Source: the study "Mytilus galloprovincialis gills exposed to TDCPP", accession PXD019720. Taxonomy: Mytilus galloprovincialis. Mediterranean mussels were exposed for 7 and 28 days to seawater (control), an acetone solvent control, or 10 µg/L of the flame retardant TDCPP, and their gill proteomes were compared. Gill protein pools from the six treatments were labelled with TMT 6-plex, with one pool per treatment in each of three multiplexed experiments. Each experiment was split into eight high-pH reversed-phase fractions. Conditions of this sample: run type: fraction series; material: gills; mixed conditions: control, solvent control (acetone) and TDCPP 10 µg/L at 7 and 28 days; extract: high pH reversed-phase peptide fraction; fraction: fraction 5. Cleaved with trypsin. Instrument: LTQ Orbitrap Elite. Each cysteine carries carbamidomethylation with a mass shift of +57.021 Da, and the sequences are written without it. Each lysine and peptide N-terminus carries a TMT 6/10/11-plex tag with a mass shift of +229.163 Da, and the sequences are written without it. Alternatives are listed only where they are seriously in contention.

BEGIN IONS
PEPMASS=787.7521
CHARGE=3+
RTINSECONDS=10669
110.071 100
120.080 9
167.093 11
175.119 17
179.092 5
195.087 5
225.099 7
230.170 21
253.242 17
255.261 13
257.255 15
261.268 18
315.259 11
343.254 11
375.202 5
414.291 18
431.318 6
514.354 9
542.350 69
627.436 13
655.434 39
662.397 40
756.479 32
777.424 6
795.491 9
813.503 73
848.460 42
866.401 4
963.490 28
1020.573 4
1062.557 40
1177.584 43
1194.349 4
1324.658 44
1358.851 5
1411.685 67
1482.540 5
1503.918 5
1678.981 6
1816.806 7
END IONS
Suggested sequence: IAQITGHSFDVDADNFLLR
Est. probability: 0.99
Mods: only the fixed ones; Chemical formula: C103[13C]4H166N27[15N]O32; Precursor error: +0.7 ppm; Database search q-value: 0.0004; From protein: Dynein heavy chain, axonemal (MGAL_10B085544, A0A8B6FT09); Taxon: Mytilus galloprovincialis; Order not shown by the fragments: N15-L18
Identified fragments: {"y1+": 175.119, "y5+": 662.397, "y6+": 777.424, "y7+": 848.460, "y8+": 963.490, "y9+": 1062.557, "y10+": 1177.584, "y11+": 1324.658, "y12+": 1411.685, "b1+": 343.254, "b2+": 414.291, "b3+": 542.350, "b4+": 655.434, "b5+": 756.479, "b6+": 813.503, "b6-H2O+": 795.491, "b8-NH3+": 1020.573, "a1+": 315.259, "a3+": 514.354, "a4+": 627.436, "int. GH-CO": 167.093, "int. GH": 195.087, "int. HS": 225.099, "int. NFL": 375.202, "Imm-H": 110.071, "Imm-F": 120.080, "cleaved tag": 230.170}